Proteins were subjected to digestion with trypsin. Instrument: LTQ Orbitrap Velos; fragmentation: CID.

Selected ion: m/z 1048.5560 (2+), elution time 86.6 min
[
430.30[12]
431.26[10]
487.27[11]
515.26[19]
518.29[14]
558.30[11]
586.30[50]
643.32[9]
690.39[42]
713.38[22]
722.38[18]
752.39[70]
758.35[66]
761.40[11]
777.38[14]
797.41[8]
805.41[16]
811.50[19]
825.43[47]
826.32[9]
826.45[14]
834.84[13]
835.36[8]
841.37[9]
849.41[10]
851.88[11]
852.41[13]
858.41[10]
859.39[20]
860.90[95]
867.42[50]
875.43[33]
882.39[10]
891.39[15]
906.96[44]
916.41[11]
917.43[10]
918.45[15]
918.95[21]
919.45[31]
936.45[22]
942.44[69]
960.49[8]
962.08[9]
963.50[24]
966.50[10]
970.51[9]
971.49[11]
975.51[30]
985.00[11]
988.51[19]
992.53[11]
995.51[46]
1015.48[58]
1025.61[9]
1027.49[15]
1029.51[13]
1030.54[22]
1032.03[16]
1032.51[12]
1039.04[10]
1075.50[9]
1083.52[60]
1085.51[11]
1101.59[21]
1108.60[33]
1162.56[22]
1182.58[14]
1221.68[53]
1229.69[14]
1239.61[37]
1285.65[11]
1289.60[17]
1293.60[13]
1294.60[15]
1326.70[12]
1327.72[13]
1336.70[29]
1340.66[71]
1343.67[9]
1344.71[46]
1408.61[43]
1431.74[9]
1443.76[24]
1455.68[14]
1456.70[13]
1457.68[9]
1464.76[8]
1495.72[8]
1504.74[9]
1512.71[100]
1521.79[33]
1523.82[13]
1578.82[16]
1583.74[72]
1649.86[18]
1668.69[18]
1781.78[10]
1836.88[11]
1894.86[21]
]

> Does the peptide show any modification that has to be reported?
No modification to report.

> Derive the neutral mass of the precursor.
Subtract 1.00728 from the m/z and multiply the result by 2: 2095.097 Da.

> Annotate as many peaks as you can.
y4 431.26 | y5 518.29 | y7 752.39 | y14^2 761.40 | y16^2 825.43 | y8-H2O 849.41 | b9-NH3 858.41 | y8 867.42 | b9 875.43 | y17^2 906.96 | b18^2 918.95 | b18^2 iso1 919.45 | y18^2 963.50 | b19-H2O^2 966.50 | b10-H2O 970.51 | b10-NH3 971.49 | b19^2 975.51 | b10 988.51 | y9 995.51 | b11 1101.59 | y10 1108.60 | y11 1221.68 | b12 1229.69 | b13-H2O 1326.70 | y12 1336.70 | b13 1344.71 | b14 1431.74 | y13 1464.76 | y14-NH3 1504.74 | y14 1521.79 | b15 1578.82 | y16 1649.86

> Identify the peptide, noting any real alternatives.
LGLYGAGQDLLKDSFSGNIK (confident)

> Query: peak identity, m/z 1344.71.
The m/z 1344.71 peak is b13, meaning the first 13 residues (LGLYGAGQDLLKD), charge 1+.

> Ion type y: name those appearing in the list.
y4, y5, y7, y8, y9, y10, y11, y12, y13, y14, y16, y17 and y18.

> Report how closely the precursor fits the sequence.
The calculated m/z comes out at 1048.5548, for an error of +1.2 ppm.